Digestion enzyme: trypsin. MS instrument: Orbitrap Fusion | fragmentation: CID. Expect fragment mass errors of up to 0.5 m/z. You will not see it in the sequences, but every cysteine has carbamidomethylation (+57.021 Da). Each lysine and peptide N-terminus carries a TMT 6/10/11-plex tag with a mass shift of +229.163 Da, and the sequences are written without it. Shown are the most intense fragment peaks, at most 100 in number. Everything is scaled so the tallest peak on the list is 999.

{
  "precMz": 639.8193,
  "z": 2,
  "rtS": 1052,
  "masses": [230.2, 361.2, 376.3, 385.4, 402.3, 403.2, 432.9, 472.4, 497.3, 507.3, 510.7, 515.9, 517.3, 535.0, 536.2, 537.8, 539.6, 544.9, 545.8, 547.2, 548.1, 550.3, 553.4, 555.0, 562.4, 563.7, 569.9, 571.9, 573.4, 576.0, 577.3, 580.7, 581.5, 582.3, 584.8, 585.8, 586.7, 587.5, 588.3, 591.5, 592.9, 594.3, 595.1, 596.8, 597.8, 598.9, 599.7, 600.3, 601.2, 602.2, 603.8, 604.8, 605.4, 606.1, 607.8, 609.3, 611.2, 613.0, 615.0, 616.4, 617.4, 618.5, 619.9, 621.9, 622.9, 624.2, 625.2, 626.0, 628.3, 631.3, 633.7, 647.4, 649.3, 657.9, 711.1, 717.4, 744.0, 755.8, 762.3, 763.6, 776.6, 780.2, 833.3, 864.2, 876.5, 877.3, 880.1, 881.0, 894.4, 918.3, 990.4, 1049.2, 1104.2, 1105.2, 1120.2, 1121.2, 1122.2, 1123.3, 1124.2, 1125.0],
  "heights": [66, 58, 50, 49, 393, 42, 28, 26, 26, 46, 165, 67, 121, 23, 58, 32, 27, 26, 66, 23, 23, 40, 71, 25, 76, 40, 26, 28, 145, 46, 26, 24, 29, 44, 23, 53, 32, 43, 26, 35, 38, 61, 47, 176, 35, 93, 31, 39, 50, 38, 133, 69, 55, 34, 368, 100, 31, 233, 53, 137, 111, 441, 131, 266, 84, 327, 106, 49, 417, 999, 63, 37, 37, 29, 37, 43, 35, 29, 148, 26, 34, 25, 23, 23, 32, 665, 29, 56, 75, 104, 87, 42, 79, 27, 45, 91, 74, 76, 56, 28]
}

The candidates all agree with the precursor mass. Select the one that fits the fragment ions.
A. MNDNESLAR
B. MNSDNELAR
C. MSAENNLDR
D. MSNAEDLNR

Select D (MSNAEDLNR). Looking at matched b and y ions, we get 5 for A, 7 for B, 8 for C and 11 for D.

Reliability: 0.99
Explained peaks: 402.3 y3+, 517.3 y4+, 717.4 y6+, 918.3 y8+, 361.2 b1+, 562.4 b3+, 762.3 b5+, 877.3 b6+, 990.4 b7+, 616.4 b4-NH3+, 631.3 precursor-H2O++, 403.2 y3+ isotope